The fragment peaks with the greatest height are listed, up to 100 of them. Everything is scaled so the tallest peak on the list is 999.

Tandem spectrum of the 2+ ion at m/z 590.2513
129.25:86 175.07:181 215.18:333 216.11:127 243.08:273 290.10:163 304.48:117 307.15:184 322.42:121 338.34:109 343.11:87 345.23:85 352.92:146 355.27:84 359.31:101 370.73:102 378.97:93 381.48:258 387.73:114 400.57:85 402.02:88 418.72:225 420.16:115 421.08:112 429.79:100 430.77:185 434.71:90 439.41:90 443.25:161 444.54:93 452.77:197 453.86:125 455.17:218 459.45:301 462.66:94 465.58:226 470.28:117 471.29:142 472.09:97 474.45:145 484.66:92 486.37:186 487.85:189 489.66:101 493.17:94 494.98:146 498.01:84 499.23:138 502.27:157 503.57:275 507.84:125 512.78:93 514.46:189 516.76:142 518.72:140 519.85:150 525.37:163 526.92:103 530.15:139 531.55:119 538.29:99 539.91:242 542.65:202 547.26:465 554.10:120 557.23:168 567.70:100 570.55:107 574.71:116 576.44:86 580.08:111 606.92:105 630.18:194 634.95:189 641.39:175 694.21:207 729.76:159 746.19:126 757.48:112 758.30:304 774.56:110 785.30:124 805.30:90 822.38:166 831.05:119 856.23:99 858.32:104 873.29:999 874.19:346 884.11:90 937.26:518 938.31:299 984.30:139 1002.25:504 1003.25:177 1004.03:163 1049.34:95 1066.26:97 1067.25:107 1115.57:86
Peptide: LEDQM(ox)QEDR (prob. 99%)
PTMs: oxidation on M5; Elemental formula: C45H74N14O21S; Precursor mass error: +0.6 ppm; Matched intensity: 25%; Backbone bonds with an ion: 7 of 8
Ions assigned:
m/z 175.07: y1
m/z 215.18: a2
m/z 243.08: b2
m/z 290.10: y2
m/z 547.26: y4
m/z 694.21: y5
m/z 822.38: y6
m/z 873.29: b7-NH3
m/z 874.19: b7-NH3 iso1
m/z 937.26: y7
m/z 938.31: y7 iso1
m/z 1066.26: y8

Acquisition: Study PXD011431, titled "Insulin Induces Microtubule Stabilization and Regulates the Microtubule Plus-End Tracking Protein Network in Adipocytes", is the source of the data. Species listed for the study: Rattus norvegicus and Mus musculus. Expect fragment mass errors of up to 0.5 m/z.